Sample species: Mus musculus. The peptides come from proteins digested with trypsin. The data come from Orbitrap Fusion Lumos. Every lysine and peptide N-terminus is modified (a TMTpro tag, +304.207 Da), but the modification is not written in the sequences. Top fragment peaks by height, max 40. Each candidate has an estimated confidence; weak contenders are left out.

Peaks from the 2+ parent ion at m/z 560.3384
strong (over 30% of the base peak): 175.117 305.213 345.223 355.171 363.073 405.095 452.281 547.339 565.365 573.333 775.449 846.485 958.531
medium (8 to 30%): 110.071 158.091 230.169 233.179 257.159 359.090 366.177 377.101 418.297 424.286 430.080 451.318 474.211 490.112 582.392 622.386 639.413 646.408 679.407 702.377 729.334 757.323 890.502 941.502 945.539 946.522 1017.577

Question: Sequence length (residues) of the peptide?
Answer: Residue count: 7.

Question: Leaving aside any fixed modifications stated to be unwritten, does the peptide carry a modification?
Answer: The answer is no.

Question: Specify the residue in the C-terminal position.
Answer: R (arginine).

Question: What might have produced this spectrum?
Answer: IEVEAVR
Probability correct: 95%

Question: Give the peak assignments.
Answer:
  175.12 y1
  775.45 b4
  846.49 b5
  345.22 y3
  573.33 y5
  305.21 whole tag
  547.34 b2
  418.30 b1
  646.41 b3
  702.38 y6
  158.09 y1-17
  257.16 y2-17

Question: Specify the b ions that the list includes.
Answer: b1, b2, b3, b4 and b5.

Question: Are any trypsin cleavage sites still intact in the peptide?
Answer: The peptide contains none.

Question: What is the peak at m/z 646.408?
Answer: The ion at m/z 646.408 is b3, corresponding to the first 3 residues (IEV), charge 1+.